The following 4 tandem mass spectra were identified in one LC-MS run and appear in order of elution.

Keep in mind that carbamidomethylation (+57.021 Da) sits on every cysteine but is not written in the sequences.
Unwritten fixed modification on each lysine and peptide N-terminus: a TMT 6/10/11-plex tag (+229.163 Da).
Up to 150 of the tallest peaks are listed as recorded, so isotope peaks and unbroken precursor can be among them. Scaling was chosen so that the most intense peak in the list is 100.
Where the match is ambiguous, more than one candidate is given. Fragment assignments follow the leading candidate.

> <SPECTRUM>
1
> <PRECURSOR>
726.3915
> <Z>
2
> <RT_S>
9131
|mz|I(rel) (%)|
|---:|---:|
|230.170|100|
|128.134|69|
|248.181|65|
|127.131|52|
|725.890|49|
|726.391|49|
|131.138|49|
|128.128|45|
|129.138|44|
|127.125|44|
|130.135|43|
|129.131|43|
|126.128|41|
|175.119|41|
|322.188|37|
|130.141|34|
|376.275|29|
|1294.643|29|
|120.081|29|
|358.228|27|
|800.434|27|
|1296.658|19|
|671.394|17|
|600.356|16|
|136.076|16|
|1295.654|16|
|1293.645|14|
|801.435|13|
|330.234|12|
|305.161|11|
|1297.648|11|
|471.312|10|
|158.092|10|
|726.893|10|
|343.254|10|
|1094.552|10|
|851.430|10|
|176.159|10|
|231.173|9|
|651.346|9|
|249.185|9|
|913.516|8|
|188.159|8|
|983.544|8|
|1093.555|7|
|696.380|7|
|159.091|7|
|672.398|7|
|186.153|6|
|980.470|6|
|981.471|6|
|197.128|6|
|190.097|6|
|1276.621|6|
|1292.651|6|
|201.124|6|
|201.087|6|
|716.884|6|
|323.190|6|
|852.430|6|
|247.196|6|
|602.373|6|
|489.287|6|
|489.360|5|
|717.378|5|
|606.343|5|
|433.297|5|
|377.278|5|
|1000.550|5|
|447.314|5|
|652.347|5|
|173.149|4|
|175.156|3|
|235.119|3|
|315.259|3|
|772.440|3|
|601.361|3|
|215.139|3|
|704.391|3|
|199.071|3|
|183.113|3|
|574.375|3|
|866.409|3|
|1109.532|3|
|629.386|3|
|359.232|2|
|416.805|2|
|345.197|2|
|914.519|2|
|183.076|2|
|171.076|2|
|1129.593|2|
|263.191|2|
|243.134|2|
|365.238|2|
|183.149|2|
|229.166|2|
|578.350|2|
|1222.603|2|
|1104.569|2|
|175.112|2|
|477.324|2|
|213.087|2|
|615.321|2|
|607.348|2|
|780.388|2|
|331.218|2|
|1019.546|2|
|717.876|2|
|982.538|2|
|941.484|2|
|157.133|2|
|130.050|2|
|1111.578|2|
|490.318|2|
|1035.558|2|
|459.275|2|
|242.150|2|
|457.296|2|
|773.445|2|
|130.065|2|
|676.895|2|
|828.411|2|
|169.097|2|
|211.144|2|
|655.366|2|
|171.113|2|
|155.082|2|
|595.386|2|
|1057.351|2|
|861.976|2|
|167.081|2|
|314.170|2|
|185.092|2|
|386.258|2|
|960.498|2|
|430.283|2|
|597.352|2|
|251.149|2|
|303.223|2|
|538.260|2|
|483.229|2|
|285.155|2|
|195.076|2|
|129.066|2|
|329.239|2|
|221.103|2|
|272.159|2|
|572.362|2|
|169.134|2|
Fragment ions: y1 +R (175.119), y2 +F (322.188), y4 +SE (538.260), y5 +L (651.346), y6 +E (780.388), y7 +A (851.430), y8 +E (980.470), y9 +L (1093.555), b1 +Q (358.228), b2 +L (471.312), b3 +E (600.356), b4 +A (671.394), b5 +E (800.434), b6 +L (913.516), b7 +S (1000.550), b8 +E (1129.593), y1-NH3 (158.092), y2-NH3 (305.161), b7-H2O (982.538), b8-H2O (1111.578), a1 (330.234), a3 (572.362), a5 (772.440), p-H2O++ (716.884), p++ (725.890), int LEA (314.170), Imm-F (120.081), cleaved tag (230.170), reporter ion (126.128), reporter ion (127.125), reporter ion (127.131), reporter ion (128.128), reporter ion (128.134), reporter ion (129.131), reporter ion (129.138), reporter ion (130.135), reporter ion (130.141), reporter ion (131.138), cleaved tag 13C (231.173), y2 13C (323.190), b1 13C (359.232), b3 13C (601.361), y5 13C (652.347), b4 13C (672.398), p++ 13C (726.391), p++ 13C2 (726.893), a5 13C (773.445), b5 13C (801.435), y7 13C (852.430), b6 13C (914.519), y8 13C (981.471), b7-H2O 13C (983.544), y9 13C (1094.552)
Possible peptides:
1) QLEAELSEFR selected as M+1 - secure
Modified residues: only the fixed ones | Monoisotopic mass: 1449.7666 Da

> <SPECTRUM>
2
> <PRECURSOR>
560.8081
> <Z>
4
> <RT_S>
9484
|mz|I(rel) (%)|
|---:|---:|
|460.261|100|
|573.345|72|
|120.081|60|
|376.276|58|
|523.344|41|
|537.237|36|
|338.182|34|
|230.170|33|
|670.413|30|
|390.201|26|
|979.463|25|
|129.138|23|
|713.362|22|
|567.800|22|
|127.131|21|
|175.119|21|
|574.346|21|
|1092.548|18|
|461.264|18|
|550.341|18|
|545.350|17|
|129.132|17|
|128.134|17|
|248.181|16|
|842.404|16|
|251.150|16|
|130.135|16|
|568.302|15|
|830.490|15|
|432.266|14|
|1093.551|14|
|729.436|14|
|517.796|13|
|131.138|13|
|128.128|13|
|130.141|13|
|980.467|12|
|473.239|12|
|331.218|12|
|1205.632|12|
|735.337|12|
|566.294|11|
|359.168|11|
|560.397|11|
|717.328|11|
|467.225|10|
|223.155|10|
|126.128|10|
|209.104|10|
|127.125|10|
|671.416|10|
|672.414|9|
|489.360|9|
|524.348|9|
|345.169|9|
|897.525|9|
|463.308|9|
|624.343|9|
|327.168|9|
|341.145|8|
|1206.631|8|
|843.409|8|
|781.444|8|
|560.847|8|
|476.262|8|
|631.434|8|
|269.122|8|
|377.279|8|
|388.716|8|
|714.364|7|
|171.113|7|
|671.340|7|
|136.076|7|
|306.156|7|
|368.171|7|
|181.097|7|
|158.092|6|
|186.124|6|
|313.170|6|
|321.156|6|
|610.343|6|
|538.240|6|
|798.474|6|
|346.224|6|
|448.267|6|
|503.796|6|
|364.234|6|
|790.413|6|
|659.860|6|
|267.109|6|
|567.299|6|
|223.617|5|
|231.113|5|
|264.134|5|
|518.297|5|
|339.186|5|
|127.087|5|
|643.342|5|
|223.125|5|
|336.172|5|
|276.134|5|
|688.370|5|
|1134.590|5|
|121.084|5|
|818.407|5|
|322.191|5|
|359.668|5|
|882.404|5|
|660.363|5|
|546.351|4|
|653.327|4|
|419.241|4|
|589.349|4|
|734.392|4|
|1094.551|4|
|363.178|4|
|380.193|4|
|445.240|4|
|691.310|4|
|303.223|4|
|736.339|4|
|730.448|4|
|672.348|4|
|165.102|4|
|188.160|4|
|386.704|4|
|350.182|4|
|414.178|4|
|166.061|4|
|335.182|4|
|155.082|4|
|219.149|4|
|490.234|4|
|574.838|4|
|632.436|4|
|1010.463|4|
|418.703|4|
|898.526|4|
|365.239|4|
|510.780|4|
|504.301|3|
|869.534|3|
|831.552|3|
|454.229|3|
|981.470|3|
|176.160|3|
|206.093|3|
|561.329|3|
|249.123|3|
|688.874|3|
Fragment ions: y1 +R (175.119), y2 +Y (338.182), y3 +E (467.225), y4 +V (566.294), y5 +F (713.362), y6 +E (842.404), y7 +H (979.463), y7++ (490.234), y8 +I (1092.548), y9 +L (1205.632), b1 +T (331.218), b2 +E (460.261), b3 +L (573.345), b5 +VG (729.436), b7 +PA (897.525), b8++ +H (517.796), y1-NH3 (158.092), y2-NH3 (321.156), a1 (303.223), a2 (432.266), a3 (545.350), a7 (869.534), int GP-CO (127.087), int GP (155.082), int AH (209.104), int HL-CO (223.155), int HL (251.150), int HE (267.109), int PAH (306.156), int GPAH (363.178), int HLI (364.234), int IHE (380.193), int HEF (414.178), int PAHL (419.241), Imm-F (120.081), Imm-Y (136.076), cleaved tag (230.170), reporter ion (126.128), reporter ion (127.125), reporter ion (127.131), reporter ion (128.128), reporter ion (128.134), reporter ion (129.132), reporter ion (129.138), reporter ion (130.135), reporter ion (130.141), reporter ion (131.138), Imm-F 13C (121.084), y2 13C (339.186), b2 13C (461.264), b8++ 13C (518.297), a3 13C (546.351), y4 13C (567.299), b3 13C (574.346), y5 13C (714.364), y6 13C (843.409), b7 13C (898.526), y7 13C (980.467), y7 13C2 (981.470), y8 13C (1093.551), y8 13C2 (1094.551), y9 13C (1206.631)
Possible peptides:
1) TELVGPAHLIHEFVEYR selected as M+1 - secure
Modified residues: only the fixed ones | Monoisotopic mass: 2238.2000 Da

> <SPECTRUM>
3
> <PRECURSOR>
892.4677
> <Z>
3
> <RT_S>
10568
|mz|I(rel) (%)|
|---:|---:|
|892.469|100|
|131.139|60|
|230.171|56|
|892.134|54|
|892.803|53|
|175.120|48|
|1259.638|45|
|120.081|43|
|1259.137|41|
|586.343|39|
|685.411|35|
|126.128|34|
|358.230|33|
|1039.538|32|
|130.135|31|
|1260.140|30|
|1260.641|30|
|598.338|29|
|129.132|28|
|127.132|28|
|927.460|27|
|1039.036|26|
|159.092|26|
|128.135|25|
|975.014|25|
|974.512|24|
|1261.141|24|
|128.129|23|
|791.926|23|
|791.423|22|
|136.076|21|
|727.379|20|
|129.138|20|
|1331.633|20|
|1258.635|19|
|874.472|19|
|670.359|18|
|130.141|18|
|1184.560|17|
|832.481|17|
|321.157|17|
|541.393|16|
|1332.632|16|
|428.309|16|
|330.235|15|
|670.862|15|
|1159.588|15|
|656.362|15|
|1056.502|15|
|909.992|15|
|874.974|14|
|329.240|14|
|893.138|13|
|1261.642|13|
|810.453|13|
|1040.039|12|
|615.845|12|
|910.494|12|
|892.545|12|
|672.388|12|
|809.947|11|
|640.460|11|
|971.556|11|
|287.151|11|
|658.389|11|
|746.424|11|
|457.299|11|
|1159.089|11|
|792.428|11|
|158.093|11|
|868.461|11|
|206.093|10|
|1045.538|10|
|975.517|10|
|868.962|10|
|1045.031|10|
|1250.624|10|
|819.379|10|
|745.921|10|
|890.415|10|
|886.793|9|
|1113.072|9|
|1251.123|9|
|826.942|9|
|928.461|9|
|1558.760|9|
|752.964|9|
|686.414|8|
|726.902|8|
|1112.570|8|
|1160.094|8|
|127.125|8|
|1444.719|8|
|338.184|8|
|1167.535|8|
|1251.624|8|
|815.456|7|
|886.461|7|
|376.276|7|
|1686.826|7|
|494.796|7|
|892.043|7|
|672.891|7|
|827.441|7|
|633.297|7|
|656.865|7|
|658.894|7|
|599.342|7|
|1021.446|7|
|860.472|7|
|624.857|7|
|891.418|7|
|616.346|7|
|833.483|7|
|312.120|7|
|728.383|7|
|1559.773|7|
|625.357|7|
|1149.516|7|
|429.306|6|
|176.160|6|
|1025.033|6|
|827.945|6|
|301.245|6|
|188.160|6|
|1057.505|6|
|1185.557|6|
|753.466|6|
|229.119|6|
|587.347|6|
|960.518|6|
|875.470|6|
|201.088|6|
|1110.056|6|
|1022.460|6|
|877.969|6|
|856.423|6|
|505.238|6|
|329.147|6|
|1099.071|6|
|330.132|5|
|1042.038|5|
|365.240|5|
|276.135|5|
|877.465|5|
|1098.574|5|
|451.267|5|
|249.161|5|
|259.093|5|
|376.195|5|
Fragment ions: y1 +R (175.120), y2 +Y (338.184), y3 +L (451.267), y4 +F (598.338), y5 +E (727.379), y6 +E (856.423), y7 +A (927.460), y8 +E (1056.502), y9 +Q (1184.560), y10 +F (1331.633), y11 +L (1444.719), y12 +N (1558.760), y13 +Q (1686.826), y16++ +VFR (1045.031), y18++ +VE (1159.089), b1 +Q (358.230), b2 +V (457.299), b3 +E (586.343), b4 +V (685.411), b5 +F (832.481), b6++ +R (494.796), b8++ +QN (615.845), b9++ +L (672.388), b10++ +F (745.921), b11++ +Q (809.947), b12++ +E (874.472), b13++ +A (909.992), b14++ +E (974.512), b15++ +E (1039.036), b16++ +F (1112.570), y1-NH3 (158.093), y2-NH3 (321.157), y9-NH3 (1167.535), b5-NH3 (815.456), b6-NH3 (971.556), a1 (330.235), a2 (429.306), p-NH3+++ (886.461), p+++ (892.134), int EA (201.088), int VE (229.119), int EE (259.093), int FQ (276.135), int EAE-H2O (312.120), int QEA (329.147), int EAE (330.132), Imm-F (120.081), Imm-Y (136.076), cleaved tag (230.171), reporter ion (126.128), reporter ion (127.125), reporter ion (127.132), reporter ion (128.129), reporter ion (128.135), reporter ion (129.132), reporter ion (129.138), reporter ion (130.135), reporter ion (130.141), reporter ion (131.139), b3 13C (587.347), y4 13C (599.342), b8++ 13C (616.346), b9++ 13C (672.891), b4 13C (686.414), y5 13C (728.383), b10++ 13C (746.424), b11++ 13C (810.453), b5 13C (833.483), b12++ 13C (874.974), b12++ 13C2 (875.470), p-NH3+++ 13C (886.793), p+++ 13C (892.469), p+++ 13C2 (892.803), p+++ 13C3 (893.138), b13++ 13C (910.494), y7 13C (928.461), b14++ 13C (975.014), b14++ 13C2 (975.517), b15++ 13C (1039.538), b15++ 13C2 (1040.039), y16++ 13C (1045.538), y8 13C (1057.505), b16++ 13C (1113.072), y18++ 13C (1159.588), y18++ 13C2 (1160.094), y9 13C (1185.557), y10 13C (1332.632), y12 13C (1559.773)
Possible peptides:
1) QVEVFRQNLFQEAEEFLYR selected as M+1 - secure
Modified residues: only the fixed ones | Monoisotopic mass: 2673.3754 Da

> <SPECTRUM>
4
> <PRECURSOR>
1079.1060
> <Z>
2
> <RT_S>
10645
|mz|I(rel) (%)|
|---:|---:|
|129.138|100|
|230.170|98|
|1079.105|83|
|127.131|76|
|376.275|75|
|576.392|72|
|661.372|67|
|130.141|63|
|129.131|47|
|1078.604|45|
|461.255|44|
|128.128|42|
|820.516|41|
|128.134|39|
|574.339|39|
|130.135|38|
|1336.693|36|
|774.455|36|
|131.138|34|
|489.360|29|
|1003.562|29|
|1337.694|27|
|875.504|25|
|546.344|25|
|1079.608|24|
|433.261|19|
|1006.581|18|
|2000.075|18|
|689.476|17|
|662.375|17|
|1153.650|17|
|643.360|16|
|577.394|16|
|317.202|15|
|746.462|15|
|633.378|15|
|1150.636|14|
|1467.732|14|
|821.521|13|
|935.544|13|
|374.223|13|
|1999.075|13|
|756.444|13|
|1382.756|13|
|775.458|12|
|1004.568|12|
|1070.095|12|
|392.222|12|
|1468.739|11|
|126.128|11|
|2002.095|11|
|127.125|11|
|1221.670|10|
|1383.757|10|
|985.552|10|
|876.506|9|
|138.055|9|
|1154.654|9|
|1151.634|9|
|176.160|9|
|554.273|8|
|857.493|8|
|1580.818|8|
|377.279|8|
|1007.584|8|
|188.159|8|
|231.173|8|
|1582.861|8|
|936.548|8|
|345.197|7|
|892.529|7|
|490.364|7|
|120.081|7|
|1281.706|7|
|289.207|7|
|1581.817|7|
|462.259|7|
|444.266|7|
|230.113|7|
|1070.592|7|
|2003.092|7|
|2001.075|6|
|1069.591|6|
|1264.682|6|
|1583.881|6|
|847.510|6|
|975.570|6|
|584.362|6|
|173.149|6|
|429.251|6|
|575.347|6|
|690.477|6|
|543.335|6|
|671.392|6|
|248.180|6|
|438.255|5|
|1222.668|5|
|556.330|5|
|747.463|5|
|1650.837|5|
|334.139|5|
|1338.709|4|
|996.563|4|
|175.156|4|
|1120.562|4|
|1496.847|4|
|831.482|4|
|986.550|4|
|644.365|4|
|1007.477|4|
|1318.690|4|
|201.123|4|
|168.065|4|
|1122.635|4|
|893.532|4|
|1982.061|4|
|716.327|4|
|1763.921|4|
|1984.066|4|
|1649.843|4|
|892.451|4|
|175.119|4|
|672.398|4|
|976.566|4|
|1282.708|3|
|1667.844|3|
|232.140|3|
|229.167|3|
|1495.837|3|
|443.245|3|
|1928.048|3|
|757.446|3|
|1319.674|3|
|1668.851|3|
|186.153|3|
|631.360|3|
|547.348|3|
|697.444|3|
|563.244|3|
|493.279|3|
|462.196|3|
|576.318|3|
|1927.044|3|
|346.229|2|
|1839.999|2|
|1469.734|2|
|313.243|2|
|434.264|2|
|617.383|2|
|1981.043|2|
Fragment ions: y1 +K (376.275), y2 +L (489.360), y3 +S (576.392), y4 +I (689.476), y5 +M (820.516), y6 +D (935.544), y7 +A (1006.581), y8 +F (1153.650), y9 +Q (1281.706), y10 +T (1382.756), y11 +L (1495.837), y12 +S (1582.861), y15 +GSL (1839.999), b1 +S (317.202), b2 +G (374.223), b3 +S (461.255), b4 +L (574.339), b5 +S (661.372), b6 +L (774.455), b7 +T (875.504), b8 +Q (1003.562), b9 +F (1150.636), b10 +A (1221.670), b11 +D (1336.693), b12 +M (1467.732), b13 +I (1580.818), b14 +S (1667.844), y9-NH3 (1264.682), b3-H2O (443.245), b4-H2O (556.330), b5-H2O (643.360), b6-H2O (756.444), b7-H2O (857.493), b8-H2O (985.552), b11-H2O (1318.690), b11-NH3 (1319.674), b14-H2O (1649.843), b14-NH3 (1650.837), b15-NH3 (1763.921), a1 (289.207), a2 (346.229), a3 (433.261), a4 (546.344), a5 (633.378), a6 (746.462), a7 (847.510), a8 (975.570), a9 (1122.635), p-H2O++ (1069.591), p-NH3++ (1070.095), p++ (1078.604), int SL (201.123), int TQ (230.113), int FAD (334.139), int QFAD (462.196), Imm-F (120.081), cleaved tag (230.170), reporter ion (126.128), reporter ion (127.125), reporter ion (127.131), reporter ion (128.128), reporter ion (128.134), reporter ion (129.131), reporter ion (129.138), reporter ion (130.135), reporter ion (130.141), reporter ion (131.138), cleaved tag 13C (231.173), y1 13C (377.279), a3 13C (434.264), b3 13C (462.259), y2 13C (490.364), a4 13C (547.348), b4 13C (575.347), y3 13C (577.394), b5-H2O 13C (644.365), b5 13C (662.375), y4 13C (690.477), a6 13C (747.463), b6-H2O 13C (757.446), b6 13C (775.458), y5 13C (821.521), b7 13C (876.506), y6 13C (936.548), a8 13C (976.566), b8-H2O 13C (986.550), b8 13C (1004.568), y7 13C (1007.584), p-NH3++ 13C (1070.592), p++ 13C (1079.105), p++ 13C2 (1079.608), b9 13C (1151.634), y8 13C (1154.654), b10 13C (1222.668), y9 13C (1282.708), b11 13C (1337.694), b11 13C2 (1338.709), y10 13C (1383.757), b12 13C (1468.739), b12 13C2 (1469.734), y11 13C (1496.847), b13 13C (1581.817), b14 13C (1668.851)
Possible peptides:
1) SGSLSLTQFADMISLK selected as M+1 - secure
Modified residues: only the fixed ones | Monoisotopic mass: 2155.1964 Da

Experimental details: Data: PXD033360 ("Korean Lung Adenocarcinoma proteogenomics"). Sample from Homo sapiens. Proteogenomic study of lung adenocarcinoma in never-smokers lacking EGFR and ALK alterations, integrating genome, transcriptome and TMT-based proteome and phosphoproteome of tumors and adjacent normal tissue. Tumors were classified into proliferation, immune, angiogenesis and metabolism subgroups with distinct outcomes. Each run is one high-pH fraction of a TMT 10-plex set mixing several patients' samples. Sample conditions: material: lung tissue; clinical group: never-smoker lung adenocarcinoma without EGFR or ALK alteration; extract: tryptic peptides, high-pH reversed-phase fraction, global proteome; fraction: 21. Protease used: trypsin. Recorded with HCD fragmentation (instrument: Q Exactive).